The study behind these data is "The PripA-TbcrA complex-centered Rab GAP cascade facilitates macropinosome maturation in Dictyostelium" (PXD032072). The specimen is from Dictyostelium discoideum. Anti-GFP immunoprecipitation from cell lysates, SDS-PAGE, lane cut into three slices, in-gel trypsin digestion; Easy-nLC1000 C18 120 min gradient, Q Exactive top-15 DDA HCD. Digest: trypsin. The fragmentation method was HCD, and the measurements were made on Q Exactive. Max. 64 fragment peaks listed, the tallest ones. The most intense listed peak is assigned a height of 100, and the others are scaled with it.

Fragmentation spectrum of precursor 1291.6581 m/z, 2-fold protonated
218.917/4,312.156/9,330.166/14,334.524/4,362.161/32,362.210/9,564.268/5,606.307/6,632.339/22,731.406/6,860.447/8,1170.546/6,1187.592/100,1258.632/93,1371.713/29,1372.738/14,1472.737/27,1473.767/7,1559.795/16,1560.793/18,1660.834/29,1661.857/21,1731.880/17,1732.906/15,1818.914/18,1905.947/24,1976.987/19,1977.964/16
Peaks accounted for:
312.156	b_3-H2O
330.166	b_3
606.307	b_5
632.339	y_6
731.406	y_7
860.447	y_8
1187.592	y_11
1258.632	y_12
1371.713	y_13
1559.795	y_15
1560.793	y_15 iso1
1660.834	y_16
1731.880	y_17
1818.914	y_18
1905.947	y_19
1976.987	y_20
Suggested sequence: LSELYASSATSTIAPTEEVGTAVER
Reliability: very high, 99%
Modified residues: none | Error: +10.0 ppm | Intensity explained: 73% | Bonds covered: 13 of 24 | Organism: Dictyostelium discoideum | Order taken from the database: L1-E3, L4-Y5, S11-T12, P15-E17, G20-R25